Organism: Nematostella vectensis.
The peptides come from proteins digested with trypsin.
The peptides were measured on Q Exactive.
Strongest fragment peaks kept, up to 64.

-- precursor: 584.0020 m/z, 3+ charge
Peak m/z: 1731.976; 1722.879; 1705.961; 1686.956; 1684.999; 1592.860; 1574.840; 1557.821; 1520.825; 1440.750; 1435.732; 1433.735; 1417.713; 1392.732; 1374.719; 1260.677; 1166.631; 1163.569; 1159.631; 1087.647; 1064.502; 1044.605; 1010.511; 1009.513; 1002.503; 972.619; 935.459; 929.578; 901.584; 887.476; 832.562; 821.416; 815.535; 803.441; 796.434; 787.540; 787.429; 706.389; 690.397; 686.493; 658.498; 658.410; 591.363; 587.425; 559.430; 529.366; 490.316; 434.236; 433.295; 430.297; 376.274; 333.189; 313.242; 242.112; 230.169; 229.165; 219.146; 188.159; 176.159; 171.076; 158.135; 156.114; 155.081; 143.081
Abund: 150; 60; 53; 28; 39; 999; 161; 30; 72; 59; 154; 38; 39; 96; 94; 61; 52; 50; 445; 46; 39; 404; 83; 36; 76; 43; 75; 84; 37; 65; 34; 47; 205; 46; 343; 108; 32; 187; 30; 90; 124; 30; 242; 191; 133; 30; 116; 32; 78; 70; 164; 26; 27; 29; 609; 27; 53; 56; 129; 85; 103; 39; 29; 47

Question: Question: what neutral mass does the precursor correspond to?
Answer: 1748.984 Da, where the mass equals 3 times (m/z − 1.00728).

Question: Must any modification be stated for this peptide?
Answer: Yes. Reportable: a TMT 6/10/11-plex tag on the N-terminus, a TMT 6/10/11-plex tag on K1 and a TMT 6/10/11-plex tag on K9.

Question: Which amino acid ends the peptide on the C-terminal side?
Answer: Lysine, K.

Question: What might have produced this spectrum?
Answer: [+229.1629]-K[+229.1629]VENDDTNK[+229.1629]
Estimated confidence: 99%

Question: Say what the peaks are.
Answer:
  230.169 cleaved tag
  1159.631 b6
  1044.605 b5
  591.363 y3
  815.535 b3
  587.425 b1
  706.389 y4
  376.274 y1
  559.430 a1
  658.498 a2
  490.316 y2
  787.540 a3
  1374.719 b8
  686.493 b2
  929.578 b4
  935.459 y6
  1260.677 b7
  1163.569 y8
  821.416 y5
  1064.502 y7
  901.584 a4

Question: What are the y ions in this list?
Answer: y1, y2, y3, y4, y5, y6, y7 and y8.